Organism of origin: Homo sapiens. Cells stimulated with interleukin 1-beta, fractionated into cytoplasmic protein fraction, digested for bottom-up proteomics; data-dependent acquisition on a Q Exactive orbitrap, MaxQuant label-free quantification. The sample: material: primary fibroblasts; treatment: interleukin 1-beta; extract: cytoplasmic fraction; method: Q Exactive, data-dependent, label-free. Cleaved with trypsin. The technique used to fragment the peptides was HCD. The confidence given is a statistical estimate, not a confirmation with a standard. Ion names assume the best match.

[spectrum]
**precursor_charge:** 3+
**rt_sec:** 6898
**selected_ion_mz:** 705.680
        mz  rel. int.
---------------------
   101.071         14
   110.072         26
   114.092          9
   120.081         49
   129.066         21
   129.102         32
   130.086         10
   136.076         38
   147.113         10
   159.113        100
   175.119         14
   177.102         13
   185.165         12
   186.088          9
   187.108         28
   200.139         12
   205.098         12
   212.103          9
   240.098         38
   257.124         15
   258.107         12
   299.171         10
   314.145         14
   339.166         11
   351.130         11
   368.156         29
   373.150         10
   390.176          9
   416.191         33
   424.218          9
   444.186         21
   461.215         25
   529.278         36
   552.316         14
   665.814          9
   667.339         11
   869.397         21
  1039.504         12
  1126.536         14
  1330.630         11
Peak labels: 101.07 is immonium Q; 120.08 is immonium F; 129.10 is y1-H2O; 130.09 is y1-NH3; 136.08 is immonium Y; 147.11 is y1; 159.11 is a2; 177.10 is int GF-CO; 187.11 is b2; 205.10 is int GF; 240.10 is int EQ-H2O; 258.11 is int EQ; 424.22 is y3; 552.32 is y4; 665.81 is y12^2+; 667.34 is y5; 869.40 is y7; 1039.50 is y9; 1126.54 is y10; 1330.63 is y12
Suggested sequence: SVEQQ(deam)VIGFSGLSDDKNYK
Estimated probability: 0.55
Not ruled out: SVEQ(deam)QVIGFSGLSDDKNYK [0.40]